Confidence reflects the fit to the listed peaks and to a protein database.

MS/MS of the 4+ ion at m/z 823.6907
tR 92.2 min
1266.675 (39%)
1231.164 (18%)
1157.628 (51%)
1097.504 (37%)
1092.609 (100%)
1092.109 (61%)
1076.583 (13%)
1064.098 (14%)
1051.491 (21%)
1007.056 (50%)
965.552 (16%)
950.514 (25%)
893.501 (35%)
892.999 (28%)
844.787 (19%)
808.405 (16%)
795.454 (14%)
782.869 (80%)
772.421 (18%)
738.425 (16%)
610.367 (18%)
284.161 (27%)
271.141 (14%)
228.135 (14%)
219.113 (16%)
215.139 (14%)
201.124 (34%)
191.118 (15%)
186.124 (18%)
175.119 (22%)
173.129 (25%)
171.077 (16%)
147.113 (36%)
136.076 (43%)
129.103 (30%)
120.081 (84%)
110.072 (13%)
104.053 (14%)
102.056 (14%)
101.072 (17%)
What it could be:
1. LSTSTNGVAFMGILDGRPGNPLQNLQHVNLK (confidence 0.90)
Mods: none; Formula: C143H235N43O44S; Calculated mass: 3290.7194 Da; Explained intensity: 72%; Source protein: TBC1 domain family member 14 (TBC1D14, Q9P2M4); Position in protein: 6-36; Organism: Homo sapiens; Order not fixed by the main ion series: L1-S2, T3-V8, G12-I13, G16-Q23, N24-L25, H27-L30
Labelled peaks: y20++ M+1 at 1092.609, immonium F at 120.081, y20++ at 1092.109, y21++ at 1157.628, y18++ at 1007.056, y23++ at 1266.675, y1 at 147.113, y16++ M+1 at 893.501, b2 at 201.124, y1-H2O at 129.103, y16++ at 892.999, b3-H2O at 284.161, y17++ at 950.514, a2 at 173.129, y23+++ at 844.787, y5 at 610.367, y22++ at 1231.164, immonium Q at 101.072, int AF at 219.113, y6 at 738.425, y8 at 965.552, int AF-CO at 191.118, int NL at 228.135, immonium M at 104.053, int NGV at 271.141, immonium H at 110.072, y9-NH3 at 1076.583

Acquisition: Source species: Homo sapiens. The sample: material: kidney tissue; method: LC-MS/MS, Q Exactive HF. Digestion protease: trypsin. Peptides were fragmented with HCD.